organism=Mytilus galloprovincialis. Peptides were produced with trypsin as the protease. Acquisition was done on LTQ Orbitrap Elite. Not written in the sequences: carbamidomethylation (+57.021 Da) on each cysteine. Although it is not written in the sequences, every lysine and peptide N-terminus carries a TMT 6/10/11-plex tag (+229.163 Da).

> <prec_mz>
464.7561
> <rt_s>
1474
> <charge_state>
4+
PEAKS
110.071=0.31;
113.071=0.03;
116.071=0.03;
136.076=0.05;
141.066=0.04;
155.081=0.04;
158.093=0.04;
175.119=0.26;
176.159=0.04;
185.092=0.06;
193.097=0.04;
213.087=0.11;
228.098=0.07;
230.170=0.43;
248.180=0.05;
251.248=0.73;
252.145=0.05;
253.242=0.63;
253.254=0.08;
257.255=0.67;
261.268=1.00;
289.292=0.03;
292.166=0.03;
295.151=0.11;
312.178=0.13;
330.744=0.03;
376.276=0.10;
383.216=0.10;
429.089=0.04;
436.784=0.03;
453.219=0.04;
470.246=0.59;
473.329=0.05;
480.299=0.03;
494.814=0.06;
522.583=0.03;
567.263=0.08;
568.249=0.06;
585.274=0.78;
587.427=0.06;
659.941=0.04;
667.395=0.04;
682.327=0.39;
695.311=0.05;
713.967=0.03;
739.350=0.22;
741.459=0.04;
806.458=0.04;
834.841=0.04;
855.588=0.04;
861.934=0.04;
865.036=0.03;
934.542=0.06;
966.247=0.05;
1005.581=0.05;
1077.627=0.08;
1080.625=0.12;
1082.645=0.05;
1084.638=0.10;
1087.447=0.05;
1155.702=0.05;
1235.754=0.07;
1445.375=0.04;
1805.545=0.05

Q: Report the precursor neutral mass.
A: 1854.995 Da, from (m/z − 1.00728) × 4.

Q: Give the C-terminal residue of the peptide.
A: That is arginine (R).

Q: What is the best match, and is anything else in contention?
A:
1. KTPSSGTGPDSAHR - 0.99

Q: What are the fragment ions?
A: imm. H (110.07), y1-NH3 (158.09), y1 (175.12), cleaved tag (230.17), y2-NH3 (295.15), y2 (312.18), y3 (383.22), b4 2+ (436.78), y4-NH3 (453.22), y4 (470.25), b5 2+ (480.30), y5-H2O (567.26), y5-NH3 (568.25), y5 (585.27), b1 (587.43), y6 (682.33), y7 (739.35)

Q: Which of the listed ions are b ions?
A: b1, b4 and b5.